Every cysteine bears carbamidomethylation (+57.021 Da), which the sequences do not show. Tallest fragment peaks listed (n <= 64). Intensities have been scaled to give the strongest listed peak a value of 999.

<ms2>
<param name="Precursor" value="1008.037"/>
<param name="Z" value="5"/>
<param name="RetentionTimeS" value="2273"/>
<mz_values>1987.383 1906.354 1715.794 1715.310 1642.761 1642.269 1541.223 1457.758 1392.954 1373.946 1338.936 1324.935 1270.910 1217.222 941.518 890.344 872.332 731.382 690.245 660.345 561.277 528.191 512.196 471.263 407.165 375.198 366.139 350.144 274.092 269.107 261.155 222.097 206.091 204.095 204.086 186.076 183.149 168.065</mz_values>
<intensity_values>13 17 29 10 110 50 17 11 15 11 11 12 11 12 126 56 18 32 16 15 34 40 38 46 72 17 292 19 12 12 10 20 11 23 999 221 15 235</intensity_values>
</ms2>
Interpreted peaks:
mz,ion
261.155,y3
375.198,y4
561.277,y5
660.345,y6
731.382,y7
941.518,y9
471.263,y9++
1457.758,y14
269.107,b2
890.344,b7
872.332,b7-H2O
168.065,oxonium HexNAc-2H2O
186.076,oxonium HexNAc-H2O
204.086,oxonium HexNAc
366.139,oxonium HexHexNAc
512.196,oxonium HexHexNAcFuc
528.191,oxonium Hex2HexNAc
1270.910,Y4+++
1642.269,Y1++
1642.761,Y1++ M+1
Best match: MHYDQSQPPYYNVTAMNVPIAVWNGGK, glycosylated (about 1956 Da of glycan, composition uncertain) 90%
Precursor neutral mass: 5035.149 Da

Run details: The peptides come from proteins digested with trypsin. The data were collected using HCD fragmentation.